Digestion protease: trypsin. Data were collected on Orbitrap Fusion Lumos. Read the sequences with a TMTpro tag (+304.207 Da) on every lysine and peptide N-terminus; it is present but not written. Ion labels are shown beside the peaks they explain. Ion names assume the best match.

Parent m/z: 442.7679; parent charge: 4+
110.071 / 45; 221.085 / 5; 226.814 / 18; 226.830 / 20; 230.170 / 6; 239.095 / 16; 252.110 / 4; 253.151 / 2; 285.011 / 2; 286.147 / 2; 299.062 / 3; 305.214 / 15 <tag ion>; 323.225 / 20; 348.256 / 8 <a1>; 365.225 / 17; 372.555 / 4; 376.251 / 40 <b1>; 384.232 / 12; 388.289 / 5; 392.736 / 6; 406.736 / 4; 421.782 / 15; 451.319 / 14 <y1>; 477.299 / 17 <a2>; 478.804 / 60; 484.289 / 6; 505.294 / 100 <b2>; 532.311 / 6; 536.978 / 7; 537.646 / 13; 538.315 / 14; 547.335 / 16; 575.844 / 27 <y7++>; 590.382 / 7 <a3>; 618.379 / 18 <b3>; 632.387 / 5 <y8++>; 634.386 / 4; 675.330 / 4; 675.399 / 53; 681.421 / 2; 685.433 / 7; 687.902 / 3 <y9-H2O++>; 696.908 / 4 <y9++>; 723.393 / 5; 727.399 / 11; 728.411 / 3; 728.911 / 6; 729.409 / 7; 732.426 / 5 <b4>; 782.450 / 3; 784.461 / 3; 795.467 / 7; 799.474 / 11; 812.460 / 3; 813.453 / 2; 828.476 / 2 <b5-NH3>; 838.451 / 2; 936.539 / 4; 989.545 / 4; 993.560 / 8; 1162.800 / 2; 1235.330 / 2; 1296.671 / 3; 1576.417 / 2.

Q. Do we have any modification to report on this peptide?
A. Yes. Modification(s): deamidation on Q2.

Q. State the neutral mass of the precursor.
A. (m/z − 1.00728) × 4 = 1767.042 Da.

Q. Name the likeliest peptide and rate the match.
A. AQ(+0.98)INIDPFLK, probability 98%

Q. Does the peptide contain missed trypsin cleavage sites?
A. No missed sites.